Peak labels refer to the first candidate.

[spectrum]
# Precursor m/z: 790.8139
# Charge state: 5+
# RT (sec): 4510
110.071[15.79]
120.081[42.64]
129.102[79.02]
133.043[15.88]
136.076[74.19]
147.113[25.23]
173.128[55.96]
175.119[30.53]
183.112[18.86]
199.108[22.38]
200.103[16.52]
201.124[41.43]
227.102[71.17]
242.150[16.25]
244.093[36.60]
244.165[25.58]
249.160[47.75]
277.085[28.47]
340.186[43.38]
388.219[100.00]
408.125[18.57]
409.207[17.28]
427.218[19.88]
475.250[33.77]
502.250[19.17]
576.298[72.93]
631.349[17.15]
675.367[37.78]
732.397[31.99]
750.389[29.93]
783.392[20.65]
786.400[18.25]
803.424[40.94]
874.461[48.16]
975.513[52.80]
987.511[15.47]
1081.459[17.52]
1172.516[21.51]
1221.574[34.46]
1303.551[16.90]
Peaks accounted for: y1 +K 147.113, y4 +PSG 388.219, y5 +S 475.250, y6 +T 576.298, y7 +V 675.367, y8 +Q 803.424, y9 +A 874.461, y10 +T 975.513, y12 +DM 1221.574, y1-H2O 129.102, y8-NH3 786.400, IPE internal 340.186, PEIS internal 427.218, imm H 110.071, imm C(cam) 133.043
Peptide call: RRAPSVANVGSHC[Carbamidomethyl]DLSLKIPEISIQDMTAQVTSPSGK
Assignment confidence: 0.90
Chemical formula: C166H281N51O56S2; Theoretical neutral mass: 3949.0150 Da; Mass error: +4.6 ppm; Backbone bonds with an ion: 9 of 36; Observed mass: 3949.033 Da

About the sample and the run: The origin of the sample is Homo sapiens. Experimental condition: clinical group: histologically normal; time: adult; material: rectum; extract: basic reversed-phase peptide fractionation; method: basic reversed-phase fractionation, LTQ Orbitrap Elite; fraction: 02. Protease for the digest: trypsin. Dissociation method: HCD.